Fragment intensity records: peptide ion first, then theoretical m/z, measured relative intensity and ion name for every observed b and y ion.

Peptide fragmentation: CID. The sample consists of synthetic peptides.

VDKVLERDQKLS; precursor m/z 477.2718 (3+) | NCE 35
(215.103,100) (b2+)
(219.134,70) (y2+)
(342.700,10) (b6++)
(343.198,70) (b3+)
(347.229,20) (y3+)
(373.711,80) (y6++)
(420.751,50) (b7++)
(438.233,150) (y7++)
(442.266,1000) (b4+)
(494.775,390) (y8++)
(542.293,50) (b9++)
(544.309,440) (y9++)
(555.350,120) (b5+)
(590.314,30) (y5+)
(606.341,360) (b10++)
(608.356,810) (y10++)
(662.883,170) (b11++)
(665.870,490) (y11++)
(684.393,20) (b6+)
(746.416,10) (y6+)
(875.458,10) (y7+)
(955.521,20) (b8+)

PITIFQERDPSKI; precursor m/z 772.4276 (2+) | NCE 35
(260.197,10) (y2+)
(312.192,30) (b3+)
(347.229,10) (y3+)
(358.208,20) (y6++)
(422.730,20) (y7++)
(425.276,20) (b4+)
(444.282,130) (y4+)
(559.309,20) (y5+)
(560.293,20) (y9++)
(572.344,50) (b5+)
(599.317,80) (b10++)
(616.835,20) (y10++)
(642.833,50) (b11++)
(667.359,1000) (y11++)
(700.403,70) (b6+)
(706.880,290) (b12++)
(715.410,580) (y6+)
(723.901,40) (y12++)
(829.445,30) (b7+)
(844.452,40) (y7+)
(972.511,40) (y8+)
(985.547,40) (b8+)
(1100.573,390) (b9+)
(1119.579,80) (y9+)
(1232.663,30) (y10+)
(1284.658,20) (b11+)
(1333.711,20) (y11+)

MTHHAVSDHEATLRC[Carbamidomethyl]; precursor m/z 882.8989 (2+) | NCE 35
(370.154,170) (b3+)
(448.234,40) (y3+)
(549.281,220) (y4+)
(578.250,270) (b5+)
(620.318,210) (y5+)
(659.286,120) (b12++)
(677.319,260) (b6+)
(698.325,310) (y12++)
(749.361,290) (y6+)
(764.351,110) (b7+)
(766.855,1000) (y13++)
(793.878,650) (b14++)
(817.379,80) (y14++)
(879.378,50) (b8+)
(886.420,80) (y7+)
(1001.447,70) (y8+)
(1088.479,780) (y9+)
(1145.479,90) (b10+)
(1187.547,620) (y10+)
(1258.584,680) (y11+)
(1395.643,560) (y12+)

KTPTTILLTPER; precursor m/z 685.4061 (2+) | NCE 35
(230.150,60) (b2+)
(364.719,10) (y6++)
(401.214,180) (y3+)
(502.262,310) (y4+)
(529.298,20) (b5+)
(570.835,350) (y10++)
(615.346,280) (y5+)
(621.359,330) (y11++)
(642.382,60) (b6+)
(728.430,380) (y6+)
(755.466,50) (b7+)
(841.514,160) (y7+)
(868.550,100) (b8+)
(942.562,130) (y8+)
(969.598,70) (b9+)
(1043.609,40) (y9+)
(1140.662,1000) (y10+)
(1195.693,40) (b11+)
(1241.710,170) (y11+)

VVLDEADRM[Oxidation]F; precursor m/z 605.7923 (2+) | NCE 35
(199.144,250) (b2+)
(312.228,160) (b3+)
(313.122,170) (y2+)
(328.147,40) (y5++)
(427.255,150) (b4+)
(449.735,150) (b8++)
(469.223,190) (y3+)
(506.724,710) (y8++)
(523.253,1000) (b9++)
(556.298,220) (b5+)
(584.250,470) (y4+)
(627.335,90) (b6+)
(655.287,360) (y5+)
(742.362,120) (b7+)
(784.329,230) (y6+)
(898.463,290) (b8+)
(899.356,650) (y7+)
(1012.440,790) (y8+)
(1045.498,120) (b9+)
(1111.509,20) (y9+)

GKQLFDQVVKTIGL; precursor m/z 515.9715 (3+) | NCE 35
(186.124,120) (b2+)
(189.123,80) (y2+)
(302.207,20) (y3+)
(314.182,20) (b3+)
(315.713,170) (y6++)
(345.184,20) (b6++)
(365.247,140) (y7++)
(403.255,80) (y4+)
(409.214,120) (b7++)
(427.266,210) (b4+)
(429.276,110) (y8++)
(458.748,400) (b8++)
(486.790,240) (y9++)
(508.282,120) (b9++)
(531.350,300) (y5+)
(560.324,270) (y10++)
(572.330,40) (b10++)
(574.335,170) (b5+)
(616.866,70) (y11++)
(622.854,50) (b11++)
(630.419,1000) (y6+)
(679.396,500) (b12++)
(680.895,140) (y12++)
(689.362,90) (b6+)
(707.906,570) (b13++)
(729.487,140) (y7+)
(817.420,80) (b7+)
(916.489,70) (b8+)
(1015.557,10) (b9+)

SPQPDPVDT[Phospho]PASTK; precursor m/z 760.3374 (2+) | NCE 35
(248.160,40) (y2+)
(313.151,80) (b3+)
(335.193,140) (y3+)
(400.165,30) (y7++)
(406.230,80) (y4+)
(449.700,40) (y8++)
(498.226,130) (y9++)
(503.282,1000) (y5+)
(525.230,450) (b5+)
(555.739,30) (y10++)
(604.266,70) (y11++)
(622.283,10) (b6+)
(668.295,100) (y12++)
(684.296,190) (y6+)
(716.821,170) (y13++)
(721.352,70) (b7+)
(799.323,180) (y7+)
(836.378,230) (b8+)
(898.392,50) (y8+)
(995.445,650) (y9+)
(1017.392,20) (b9+)
(1110.471,100) (y10+)
(1114.445,10) (b10+)
(1185.482,30) (b11+)
(1207.524,680) (y11+)
(1373.562,20) (b13+)

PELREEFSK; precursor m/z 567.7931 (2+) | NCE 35
(227.103,90) (b2+)
(234.145,90) (y2+)
(340.187,20) (b3+)
(377.690,30) (b6++)
(381.213,210) (y3+)
(451.224,60) (b7++)
(454.745,1000) (y7++)
(494.740,80) (b8++)
(496.288,50) (b4+)
(510.256,140) (y4+)
(519.267,50) (y8++)
(625.330,140) (b5+)
(639.298,30) (y5+)
(754.373,360) (b6+)
(795.400,30) (y6+)
(901.441,330) (b7+)
(908.484,290) (y7+)
(988.473,280) (b8+)
(1037.526,40) (y8+)

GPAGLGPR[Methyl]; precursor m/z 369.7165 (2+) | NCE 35
(155.081,200) (b2+)
(189.135,10) (y1+)
(226.119,220) (b3+)
(283.140,130) (b4+)
(286.187,110) (y2+)
(292.679,40) (y6++)
(341.206,100) (y7++)
(343.209,1000) (y3+)
(396.224,620) (b5+)
(453.246,70) (b6+)
(456.293,230) (y4+)
(513.314,510) (y5+)
(584.352,330) (y6+)

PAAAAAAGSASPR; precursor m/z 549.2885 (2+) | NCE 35
(169.097,60) (b2+)
(175.119,70) (y1+)
(240.134,310) (b3+)
(272.172,250) (y2+)
(287.651,20) (y6++)
(311.171,270) (b4+)
(323.169,20) (y7++)
(358.688,70) (y8++)
(359.204,370) (y3+)
(382.208,390) (b5+)
(394.206,50) (y9++)
(429.725,230) (y10++)
(430.241,240) (y4+)
(453.246,480) (b6+)
(465.244,80) (y11++)
(500.762,240) (y12++)
(517.273,400) (y5+)
(524.283,980) (b7+)
(574.294,1000) (y6+)
(581.304,170) (b8+)
(645.331,750) (y7+)
(668.336,200) (b9+)
(716.369,770) (y8+)
(739.373,180) (b10+)
(787.406,440) (y9+)
(826.405,160) (b11+)
(858.443,120) (y10+)
(929.480,230) (y11+)
(1000.517,40) (y12+)

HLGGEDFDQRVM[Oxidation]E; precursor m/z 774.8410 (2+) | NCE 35
(251.150,306) (b2+)
(308.172,28) (b3+)
(397.179,56) (y6++)
(470.713,56) (y7++)
(494.236,83) (b5+)
(500.212,28) (b9++)
(528.227,28) (y8++)
(550.265,83) (y4+)
(578.263,83) (b10++)
(609.263,694) (b6+)
(627.797,639) (b11++)
(678.324,1000) (y5+)
(701.314,444) (b12++)
(706.312,333) (y12++)
(756.331,83) (b7+)
(793.351,111) (y6+)
(871.358,917) (b8+)
(940.419,306) (y7+)
(999.417,83) (b9+)
(1055.446,139) (y8+)
(1155.518,28) (b10+)
(1184.489,56) (y9+)
(1241.510,83) (y10+)
(1254.586,56) (b11+)
(1298.532,917) (y11+)
(1411.616,83) (y12+)

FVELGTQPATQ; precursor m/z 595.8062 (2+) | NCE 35
(247.144,40) (b2+)
(248.124,70) (y2+)
(319.161,20) (y3+)
(376.187,90) (b3+)
(416.214,970) (y4+)
(489.271,90) (b4+)
(544.273,340) (y5+)
(546.292,80) (b5+)
(645.320,60) (y6+)
(647.340,270) (b6+)
(702.342,120) (y7+)
(775.398,1000) (b7+)
(815.426,120) (y8+)
(872.451,100) (b8+)
(943.488,110) (b9+)
(944.468,60) (y9+)
(1043.537,80) (y10+)
(1044.536,170) (b10+)

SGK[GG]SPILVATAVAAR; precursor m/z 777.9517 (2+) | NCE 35
(246.156,10) (y2+)
(317.193,80) (y3+)
(330.195,50) (y7++)
(387.199,240) (b3+)
(399.229,10) (b7++)
(416.262,80) (y4+)
(474.231,400) (b4+)
(484.282,10) (b9++)
(487.299,100) (y5+)
(534.806,20) (b10++)
(541.340,20) (y11++)
(570.325,20) (b11++)
(571.283,30) (b5+)
(584.856,20) (y12++)
(588.346,150) (y6+)
(619.859,20) (b12++)
(655.377,40) (b13++)
(659.383,390) (y7+)
(684.367,190) (b6+)
(690.896,70) (b14++)
(705.925,220) (y13++)
(734.436,70) (y14++)
(758.452,270) (y8+)
(797.452,140) (b7+)
(871.536,240) (y9+)
(896.520,260) (b8+)
(967.557,90) (b9+)
(984.620,50) (y10+)
(1068.605,60) (b10+)
(1081.673,1000) (y11+)
(1139.642,60) (b11+)
(1168.705,520) (y12+)
(1238.710,80) (b12+)
(1309.747,30) (b13+)
(1380.785,40) (b14+)